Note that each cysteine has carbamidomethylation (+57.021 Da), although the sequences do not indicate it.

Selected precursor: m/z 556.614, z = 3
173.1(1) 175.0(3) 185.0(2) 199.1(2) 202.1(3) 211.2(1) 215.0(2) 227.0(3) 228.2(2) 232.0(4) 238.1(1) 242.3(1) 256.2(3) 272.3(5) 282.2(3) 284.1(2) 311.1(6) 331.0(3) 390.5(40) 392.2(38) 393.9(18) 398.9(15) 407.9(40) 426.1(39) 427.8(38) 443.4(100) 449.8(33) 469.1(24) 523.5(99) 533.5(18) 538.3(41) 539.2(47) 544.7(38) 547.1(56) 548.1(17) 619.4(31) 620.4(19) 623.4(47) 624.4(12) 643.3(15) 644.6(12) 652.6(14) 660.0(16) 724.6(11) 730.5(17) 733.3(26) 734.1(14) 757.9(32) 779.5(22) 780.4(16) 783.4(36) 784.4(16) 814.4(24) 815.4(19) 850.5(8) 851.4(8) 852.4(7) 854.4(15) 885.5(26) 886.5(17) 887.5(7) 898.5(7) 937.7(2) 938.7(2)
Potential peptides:
- TTHYTPLACGSNPLK[+8.0142]: confident
Elemental formula: C66[13C]6H114N18[15N]2O23S
Calculated monoisotopic mass: 1666.8228 Da
Backbone bonds with an ion: 5 of 14
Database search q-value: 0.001
Protein: H/ACA ribonucleoprotein complex subunit DKC1 (DKC1, O60832)
Location: 66-80
Observed mass: 1666.820 Da
Assigned peaks: 623.4 y(6), 783.4 y(7), 392.2 y(7)^2+, 854.4 y(8), 427.8 y(8)^2+, 733.3 y(13)^2+, 814.4 b(7), 407.9 b(7)^2+, 885.5 b(8), 443.4 b(8)^2+, 523.5 b(9)^2+, 652.6 b(12)^2+, 398.9 b(7)-H2O^2+, 643.3 b(12)-H2O^2+, 175.0 a(2), 624.4 y(6) M+1, 784.4 y(7) M+1, 886.5 b(8) M+1

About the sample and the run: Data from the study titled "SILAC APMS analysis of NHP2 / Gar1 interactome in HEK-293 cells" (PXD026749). In terms of species, the sample is from Homo sapiens. Sample details: strain: HEK293 Flp-In T-REx; material: GFP-Trap immunoprecipitate from whole-cell extract; treatment: doxycycline induction of GFP-tagged bait; time: 3 h induction; extract: SDS-PAGE gel slices, in-gel trypsin digest; mixed silac conditions: parental control cells (light), GFP-NHP2 (medium), GFP-GAR1 (heavy). Digestion was done with trypsin. Data acquired on LTQ Orbitrap Elite. The fragment scans are low resolution (about ±0.5 m/z).